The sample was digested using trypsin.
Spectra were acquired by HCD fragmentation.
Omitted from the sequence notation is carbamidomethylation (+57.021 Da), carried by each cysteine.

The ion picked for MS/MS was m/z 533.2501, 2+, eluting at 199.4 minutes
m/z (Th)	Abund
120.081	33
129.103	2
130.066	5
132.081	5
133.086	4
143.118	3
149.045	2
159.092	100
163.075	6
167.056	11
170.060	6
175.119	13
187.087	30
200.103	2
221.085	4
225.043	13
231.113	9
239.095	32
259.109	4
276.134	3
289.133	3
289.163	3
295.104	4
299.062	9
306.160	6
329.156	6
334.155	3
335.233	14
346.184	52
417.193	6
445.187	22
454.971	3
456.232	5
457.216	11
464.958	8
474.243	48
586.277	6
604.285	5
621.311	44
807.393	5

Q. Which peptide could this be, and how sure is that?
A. [-17.0265]-QFWFQGNR (near certain)

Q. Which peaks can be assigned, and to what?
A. [(175.119, "y(1) +R"), (289.163, "y(2) +N"), (346.184, "y(3) +G"), (474.243, "y(4) +Q"), (621.311, "y(5) +F"), (807.393, "y(6) +W"), (259.109, "b(2) +[-17.0265]-QF"), (445.187, "b(3) +W"), (329.156, "y(3)-NH3"), (456.232, "y(4)-H2O"), (457.216, "y(4)-NH3"), (604.285, "y(5)-NH3"), (231.113, "a(2)"), (417.193, "a(3)"), (276.134, "int FQ"), (306.160, "int FW-CO"), (334.155, "int FW"), (120.081, "F immonium"), (159.092, "W immonium")]

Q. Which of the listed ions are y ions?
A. y1, y2, y3, y4, y5 and y6.

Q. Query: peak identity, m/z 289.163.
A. mz=289.163; ion=y(2); description=the last 2 residues (NR), charge 1+

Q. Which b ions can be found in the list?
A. b2 and b3.

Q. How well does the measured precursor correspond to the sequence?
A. Referenced to the computed m/z of 533.2487, the error is +2.7 ppm.